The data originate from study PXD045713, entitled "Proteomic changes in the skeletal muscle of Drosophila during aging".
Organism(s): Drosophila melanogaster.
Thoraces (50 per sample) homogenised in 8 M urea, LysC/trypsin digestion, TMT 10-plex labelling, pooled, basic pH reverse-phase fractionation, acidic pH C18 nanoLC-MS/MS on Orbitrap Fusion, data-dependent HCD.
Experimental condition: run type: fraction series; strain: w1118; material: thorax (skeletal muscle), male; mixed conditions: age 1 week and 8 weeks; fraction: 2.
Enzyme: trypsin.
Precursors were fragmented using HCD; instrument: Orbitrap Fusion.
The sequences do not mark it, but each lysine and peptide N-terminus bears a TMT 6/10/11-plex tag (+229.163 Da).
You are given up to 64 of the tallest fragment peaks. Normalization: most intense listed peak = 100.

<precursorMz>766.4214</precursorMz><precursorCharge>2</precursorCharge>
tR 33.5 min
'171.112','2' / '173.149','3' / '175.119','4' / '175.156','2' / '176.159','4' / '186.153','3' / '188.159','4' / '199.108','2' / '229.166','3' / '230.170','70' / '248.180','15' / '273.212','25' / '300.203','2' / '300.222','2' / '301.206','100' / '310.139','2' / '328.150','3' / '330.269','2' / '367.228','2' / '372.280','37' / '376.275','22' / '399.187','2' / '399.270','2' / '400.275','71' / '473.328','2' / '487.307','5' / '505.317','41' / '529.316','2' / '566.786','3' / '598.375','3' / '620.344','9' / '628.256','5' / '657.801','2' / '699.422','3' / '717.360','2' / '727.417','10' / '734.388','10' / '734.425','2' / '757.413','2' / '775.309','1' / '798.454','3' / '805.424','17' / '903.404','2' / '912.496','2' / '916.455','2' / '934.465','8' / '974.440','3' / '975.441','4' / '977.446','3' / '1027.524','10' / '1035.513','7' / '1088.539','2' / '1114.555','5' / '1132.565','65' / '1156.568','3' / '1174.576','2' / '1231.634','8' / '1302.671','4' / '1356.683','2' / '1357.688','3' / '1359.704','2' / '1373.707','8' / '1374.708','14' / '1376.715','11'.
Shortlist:
1. AVPTEANDEK | 99%
PTMs: only the fixed ones; Chemical formula: C60[13C]8H112N14[15N]2O23; Calculated monoisotopic mass: 1530.8295 Da; Cleavages seen: 9 of 9; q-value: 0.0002; Organism: Drosophila melanogaster; Precursor neutral mass: 1530.828 Da; Order not fixed by the main ion series: none
What each peak is: 171.112 = internal PT-CO | 199.108 = internal PT | 230.170 = intact tag | 273.212 = a1 | 301.206 = b1 | 310.139 = internal PTE-H2O | 328.150 = internal PTE | 372.280 = a2 | 376.275 = y1 | 399.187 = internal PTEA | 400.275 = b2 | 487.307 = y2-H2O | 505.317 = y2 | 566.786 = y8 2+ | 598.375 = b4 | 620.344 = y3 | 628.256 = internal PTEAND | 699.422 = a5 | 717.360 = y4-NH3 | 727.417 = b5 | 734.388 = y4 | 757.413 = precursor-H2O 2+ | 798.454 = b6 | 805.424 = y5 | 912.496 = b7 | 916.455 = y6-H2O | 934.465 = y6 | 1027.524 = b8 | 1035.513 = y7 | 1114.555 = y8-H2O | 1132.565 = y8 | 1156.568 = b9 | 1231.634 = y9